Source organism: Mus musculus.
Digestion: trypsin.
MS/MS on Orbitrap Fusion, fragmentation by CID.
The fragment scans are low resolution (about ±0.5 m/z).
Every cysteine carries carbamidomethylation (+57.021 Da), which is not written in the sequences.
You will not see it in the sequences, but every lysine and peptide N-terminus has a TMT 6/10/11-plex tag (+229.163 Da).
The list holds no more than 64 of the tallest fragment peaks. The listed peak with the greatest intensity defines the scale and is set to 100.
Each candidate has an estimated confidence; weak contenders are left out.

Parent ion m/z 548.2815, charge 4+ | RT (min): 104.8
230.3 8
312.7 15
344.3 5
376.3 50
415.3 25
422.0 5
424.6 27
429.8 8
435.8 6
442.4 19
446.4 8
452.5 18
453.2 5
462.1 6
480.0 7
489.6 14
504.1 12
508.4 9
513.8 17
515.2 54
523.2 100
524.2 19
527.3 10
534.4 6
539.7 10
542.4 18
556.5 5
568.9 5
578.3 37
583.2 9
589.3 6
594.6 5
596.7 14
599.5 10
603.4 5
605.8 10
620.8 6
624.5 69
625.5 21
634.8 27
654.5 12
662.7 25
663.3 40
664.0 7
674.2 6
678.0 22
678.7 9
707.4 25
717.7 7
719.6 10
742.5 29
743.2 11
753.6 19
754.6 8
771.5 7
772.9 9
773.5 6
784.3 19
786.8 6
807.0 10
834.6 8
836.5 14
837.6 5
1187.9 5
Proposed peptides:
1. NAYEESLEHLETFK + a sodium ion in place of a proton (+21.982 Da) (site open), probability 90%
Fragment assignments:
* 312.7 = y3^2+
* 344.3 = b1
* 376.3 = y1
* 415.3 = b2
* 452.5 = y9^3+
* 523.2 = y2
* 524.2 = y2 13C
* 568.9 = y7-18^2+
* 578.3 = b3 or y7^2+
* 594.6 = b8^2+
* 624.5 = y3
* 625.5 = y3 13C
* 634.8 = y8^2+
* 662.7 = b9^2+
* 678.0 = y9^2+
* 707.4 = b4
* 719.6 = b10^2+
* 742.5 = y10^2+
* 753.6 = y4
* 754.6 = y4 13C
* 784.3 = b11^2+
* 807.0 = y11^2+
* 834.6 = b12^2+
* 836.5 = b5
* 837.6 = b5 13C